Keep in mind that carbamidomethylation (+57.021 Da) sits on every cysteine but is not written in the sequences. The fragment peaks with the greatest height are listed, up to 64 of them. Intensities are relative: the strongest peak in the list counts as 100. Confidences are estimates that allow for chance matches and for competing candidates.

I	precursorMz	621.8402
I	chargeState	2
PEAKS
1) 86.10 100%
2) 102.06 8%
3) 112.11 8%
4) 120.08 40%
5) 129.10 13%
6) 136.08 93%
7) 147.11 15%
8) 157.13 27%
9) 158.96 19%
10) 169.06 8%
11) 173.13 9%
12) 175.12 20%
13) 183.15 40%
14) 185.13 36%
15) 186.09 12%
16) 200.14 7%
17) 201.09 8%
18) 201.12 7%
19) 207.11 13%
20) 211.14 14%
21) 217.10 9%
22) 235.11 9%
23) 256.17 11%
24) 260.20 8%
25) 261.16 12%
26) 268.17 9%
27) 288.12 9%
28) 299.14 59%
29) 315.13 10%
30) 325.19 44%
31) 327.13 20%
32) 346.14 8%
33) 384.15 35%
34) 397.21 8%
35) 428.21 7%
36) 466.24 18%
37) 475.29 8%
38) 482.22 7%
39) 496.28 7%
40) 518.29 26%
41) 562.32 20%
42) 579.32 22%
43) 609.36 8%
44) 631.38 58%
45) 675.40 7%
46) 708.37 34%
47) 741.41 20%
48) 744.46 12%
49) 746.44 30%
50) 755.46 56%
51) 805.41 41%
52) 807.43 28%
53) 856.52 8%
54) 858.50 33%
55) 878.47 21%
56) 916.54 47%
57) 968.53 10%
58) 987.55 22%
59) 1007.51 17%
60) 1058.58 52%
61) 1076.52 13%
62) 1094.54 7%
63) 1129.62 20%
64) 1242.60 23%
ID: YYGIAISTLNK (99%)
Modifications: none | Calculated mass: 1241.6656 Da | Mass error: +0.2 ppm | Intensity explained: 32% | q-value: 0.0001 | Protein match: Uncharacterized protein (NCAV_1031, A0A2K5ARD4) | Location: 249-259 | Observed mass: 1241.666 Da
Fragment annotation: 86.10 -> imm(L/I) | 129.10 -> y1-18 | 136.08 -> imm(Y) | 147.11 -> y1 | 261.16 -> y2 | 299.14 -> a2 | 327.13 -> b2 | 384.15 -> b3 | 475.29 -> y4 | 562.32 -> y5 | 675.40 -> y6 | 746.44 -> y7 | 916.54 -> y9

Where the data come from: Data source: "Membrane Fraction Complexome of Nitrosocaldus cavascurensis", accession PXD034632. The material is from Candidatus Nitrosocaldus cavascurensis. Sample details: material: cell membrane fraction; medium: freshwater medium with 1 mM ammonium chloride and 1 mM pyruvate; setting: bioreactor batch culture at 68 °C, pH 7.0; extract: n-dodecyl-beta-D-maltoside solubilized membrane proteins, blue-native PAGE gel bands. Digested with trypsin. Acquisition was done on Q Exactive HF. Fragment m/z values are singly charged equivalents where a charge could be assigned, and as recorded otherwise.